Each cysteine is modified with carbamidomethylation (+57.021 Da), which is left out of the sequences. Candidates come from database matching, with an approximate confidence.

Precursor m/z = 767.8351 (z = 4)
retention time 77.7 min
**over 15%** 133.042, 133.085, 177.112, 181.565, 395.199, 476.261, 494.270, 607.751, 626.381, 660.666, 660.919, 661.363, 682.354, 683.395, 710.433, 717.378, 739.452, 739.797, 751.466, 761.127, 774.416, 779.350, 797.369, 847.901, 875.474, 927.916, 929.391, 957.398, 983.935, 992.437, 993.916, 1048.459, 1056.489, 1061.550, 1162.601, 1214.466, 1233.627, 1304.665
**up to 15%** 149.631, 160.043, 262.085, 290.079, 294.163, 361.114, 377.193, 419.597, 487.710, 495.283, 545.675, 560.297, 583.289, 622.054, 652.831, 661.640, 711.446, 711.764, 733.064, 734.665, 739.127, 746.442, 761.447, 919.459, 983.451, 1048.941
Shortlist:
1) VGHTVGMDCQECTCEAATWTLTCRPK	almost certain, 99%
PTMs: only the fixed ones | Elemental formula: C124H198N38O43S5 | Calculated mass: 3067.3079 Da | Bond coverage: 14 of 25 | Source protein: Mucin-5AC (MUC5AC, P98088) | Measured neutral mass: 3067.311 Da | Stretches of unproven order: V1-T4, G6-D8, T13-E15, L21-T22, C23-K26
Fragment matches: 560.297 -> y(4); 774.416 -> y(6); 875.474 -> y(7); 1061.550 -> y(8); 1162.601 -> y(9); 1233.627 -> y(10); 1304.665 -> y(11); 652.831 -> y(11)++; 847.901 -> y(14)++; 927.916 -> y(15)++; 992.437 -> y(16)++; 1056.489 -> y(17)++; 395.199 -> b(4); 494.270 -> b(5); 797.369 -> b(8); 957.398 -> b(9); 607.751 -> b(11)++; 983.451 -> y(16)-H2O++; 983.935 -> y(16)-NH3++; 377.193 -> b(4)-H2O; 476.261 -> b(5)-H2O; 779.350 -> b(8)-H2O; 929.391 -> a(9); 262.085 -> int(CT); 290.079 -> int(EC); 361.114 -> int(CEA); 133.042 -> imm C(cam)

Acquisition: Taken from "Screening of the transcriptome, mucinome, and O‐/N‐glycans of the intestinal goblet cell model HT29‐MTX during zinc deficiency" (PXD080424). Taxon: Homo sapiens. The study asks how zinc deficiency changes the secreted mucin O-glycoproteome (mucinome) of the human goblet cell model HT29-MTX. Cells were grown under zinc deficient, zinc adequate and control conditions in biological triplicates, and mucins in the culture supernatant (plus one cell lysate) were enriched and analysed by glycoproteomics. The enzyme used for digestion was trypsin. Spectra were recorded on Orbitrap Eclipse using HCD fragmentation.